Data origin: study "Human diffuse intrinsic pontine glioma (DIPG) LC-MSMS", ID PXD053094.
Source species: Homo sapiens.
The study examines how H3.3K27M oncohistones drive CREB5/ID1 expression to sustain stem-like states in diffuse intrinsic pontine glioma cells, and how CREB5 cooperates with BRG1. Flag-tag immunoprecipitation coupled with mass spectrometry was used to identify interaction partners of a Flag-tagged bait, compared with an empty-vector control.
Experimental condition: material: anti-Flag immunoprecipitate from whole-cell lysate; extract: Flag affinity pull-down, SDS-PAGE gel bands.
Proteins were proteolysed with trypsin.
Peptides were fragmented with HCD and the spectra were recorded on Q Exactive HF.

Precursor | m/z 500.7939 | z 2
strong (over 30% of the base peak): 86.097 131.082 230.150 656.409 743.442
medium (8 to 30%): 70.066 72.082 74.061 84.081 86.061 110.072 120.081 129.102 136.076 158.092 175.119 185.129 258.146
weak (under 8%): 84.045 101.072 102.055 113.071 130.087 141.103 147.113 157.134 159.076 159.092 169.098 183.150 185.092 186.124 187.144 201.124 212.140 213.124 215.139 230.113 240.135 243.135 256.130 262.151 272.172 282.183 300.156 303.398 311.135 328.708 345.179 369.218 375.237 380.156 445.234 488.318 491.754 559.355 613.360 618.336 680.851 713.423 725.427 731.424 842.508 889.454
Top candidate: [+57.0215]-TVSPALISR (confidence 80%)
Ions assigned:
* 175.119 = y1
* 262.151 = y2
* 375.237 = y3
* 488.318 = y4
* 559.355 = y5
* 656.409 = y6
* 328.708 = y6 2+
* 743.442 = y7
* 842.508 = y8
* 159.076 = b1
* 258.146 = b2
* 345.179 = b3
* 158.092 = y1-NH3
* 725.427 = y7-H2O
* 240.135 = b2-H2O
* 131.082 = a1
* 230.150 = a2
* 141.103 = int PA-CO
* 157.134 = int AL-CO
* 169.098 = int PA
* 185.092 = int SP
* 185.129 = int AL
* 201.124 = int IS
* 256.130 = int SPA
* 282.183 = int PAL
* 70.066 = imm P
* 72.082 = imm V
* 74.061 = imm T
* 86.097 = imm L/I